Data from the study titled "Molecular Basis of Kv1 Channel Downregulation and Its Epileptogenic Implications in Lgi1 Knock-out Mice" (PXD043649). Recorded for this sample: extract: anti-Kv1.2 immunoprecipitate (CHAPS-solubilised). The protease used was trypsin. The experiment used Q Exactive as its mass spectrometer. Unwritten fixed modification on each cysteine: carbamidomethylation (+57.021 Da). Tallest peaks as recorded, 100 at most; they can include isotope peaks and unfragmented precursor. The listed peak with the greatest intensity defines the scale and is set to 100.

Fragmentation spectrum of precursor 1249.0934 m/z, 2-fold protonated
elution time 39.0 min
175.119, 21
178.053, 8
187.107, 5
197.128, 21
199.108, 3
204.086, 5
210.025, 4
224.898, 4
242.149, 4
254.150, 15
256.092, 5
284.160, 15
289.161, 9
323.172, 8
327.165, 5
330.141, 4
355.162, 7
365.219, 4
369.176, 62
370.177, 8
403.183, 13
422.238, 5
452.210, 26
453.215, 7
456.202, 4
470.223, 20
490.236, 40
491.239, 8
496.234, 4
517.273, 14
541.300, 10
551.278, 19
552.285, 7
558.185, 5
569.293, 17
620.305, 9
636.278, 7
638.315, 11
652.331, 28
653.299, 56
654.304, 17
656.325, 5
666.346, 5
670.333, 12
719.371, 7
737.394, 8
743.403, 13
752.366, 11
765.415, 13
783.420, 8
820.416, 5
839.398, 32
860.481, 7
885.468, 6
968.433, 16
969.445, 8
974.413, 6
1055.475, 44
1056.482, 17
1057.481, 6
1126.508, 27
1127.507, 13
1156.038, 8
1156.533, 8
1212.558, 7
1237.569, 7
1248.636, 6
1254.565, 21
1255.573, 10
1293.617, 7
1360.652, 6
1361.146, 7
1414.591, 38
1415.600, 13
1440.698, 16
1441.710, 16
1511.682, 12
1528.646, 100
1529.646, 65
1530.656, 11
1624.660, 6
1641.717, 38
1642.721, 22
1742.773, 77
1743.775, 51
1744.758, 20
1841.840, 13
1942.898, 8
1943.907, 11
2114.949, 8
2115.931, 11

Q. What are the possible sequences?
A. SVPVGDTVTINCQASQ[+0.9840]SVYSNNR (confidence 99%)

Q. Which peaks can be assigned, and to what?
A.
y1 175.119
b2 187.107
internal VP 197.128
internal PVG 254.150
b3 284.160
y2 289.161
b4-H2O 365.219
internal PVGD 369.176
internal PVGD 13C 370.177
internal SQ[+0.9840]SV 403.183
b5-H2O 422.238
internal PVGDT 470.223
y4 490.236
y4 13C 491.239
internal PVGDTV 569.293
y5-NH3 636.278
b7-H2O 638.315
y5 653.299
y5 13C 654.304
b7 656.325
y6 752.366
y7 839.398
y8 968.433
y8 13C 969.445
y9 1055.475
y9 13C 1056.482
y9 13C2 1057.481
y10 1126.508
y10 13C 1127.507
y21^2+ 1156.038
y21^2+ 13C 1156.533
y11 1254.565
y11 13C 1255.573
y12 1414.591
y12 13C 1415.600
y13 1528.646
y13 13C 1529.646
y13 13C2 1530.656
y14 1641.717
y14 13C 1642.721
y15 1742.773
y15 13C 1743.775
y16 1841.840
y17 1942.898
y17 13C 1943.907
y19 2114.949

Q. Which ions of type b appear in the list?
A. b2, b3 and b7.

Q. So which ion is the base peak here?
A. That's y13 at m/z 1528.646, in other words the last 13 residues (NCQASQSVYSNNR), charge 1+.

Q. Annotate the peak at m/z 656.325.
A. For m/z 656.325, the assignment is b7: the first 7 residues (SVPVGDT), charge 1+.

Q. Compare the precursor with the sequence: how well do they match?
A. We calculate m/z 1249.0848, so the error is +6.9 ppm.